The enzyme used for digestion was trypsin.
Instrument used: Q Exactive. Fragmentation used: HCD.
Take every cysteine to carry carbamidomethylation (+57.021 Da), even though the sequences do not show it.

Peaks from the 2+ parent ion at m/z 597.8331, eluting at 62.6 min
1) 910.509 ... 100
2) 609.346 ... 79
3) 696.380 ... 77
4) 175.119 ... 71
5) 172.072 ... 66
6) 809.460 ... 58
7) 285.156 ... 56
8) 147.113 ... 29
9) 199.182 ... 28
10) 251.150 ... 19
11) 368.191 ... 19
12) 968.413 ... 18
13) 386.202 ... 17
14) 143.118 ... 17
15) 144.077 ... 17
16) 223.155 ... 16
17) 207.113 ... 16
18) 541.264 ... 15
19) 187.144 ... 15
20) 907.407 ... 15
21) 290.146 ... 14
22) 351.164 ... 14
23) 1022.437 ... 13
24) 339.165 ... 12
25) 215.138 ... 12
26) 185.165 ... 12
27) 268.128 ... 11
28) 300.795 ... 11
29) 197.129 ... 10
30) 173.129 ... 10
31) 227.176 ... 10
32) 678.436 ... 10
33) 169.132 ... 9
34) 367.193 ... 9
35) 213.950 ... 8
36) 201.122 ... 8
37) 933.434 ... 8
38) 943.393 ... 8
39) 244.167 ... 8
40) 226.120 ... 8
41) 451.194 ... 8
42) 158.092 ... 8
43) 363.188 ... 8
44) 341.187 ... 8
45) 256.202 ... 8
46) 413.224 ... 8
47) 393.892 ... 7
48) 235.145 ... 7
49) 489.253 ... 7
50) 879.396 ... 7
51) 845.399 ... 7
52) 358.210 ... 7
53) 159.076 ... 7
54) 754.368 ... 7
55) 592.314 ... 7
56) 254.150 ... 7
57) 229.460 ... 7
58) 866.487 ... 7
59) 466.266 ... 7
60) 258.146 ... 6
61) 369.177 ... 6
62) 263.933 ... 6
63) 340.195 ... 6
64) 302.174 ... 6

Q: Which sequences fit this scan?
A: NGLTLSPVTHR - 0.99

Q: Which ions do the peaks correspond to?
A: y1 (175.119); y3 (413.224); y5 (609.346); y6 (696.380); y7 (809.460); y8 (910.509); b2 (172.072); b3 (285.156); b4 (386.202); y1-NH3 (158.092); y5-NH3 (592.314); b3-NH3 (268.128); b4-H2O (368.191); b4-NH3 (369.177); a2 (144.077); a4 (358.210); internal PV-CO (169.132); internal LS-CO (173.129); internal LT-CO (187.144); internal PV (197.129); internal LS (201.122); internal LT (215.138)

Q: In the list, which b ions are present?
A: b2, b3 and b4.

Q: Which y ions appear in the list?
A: y1, y3, y5, y6, y7 and y8.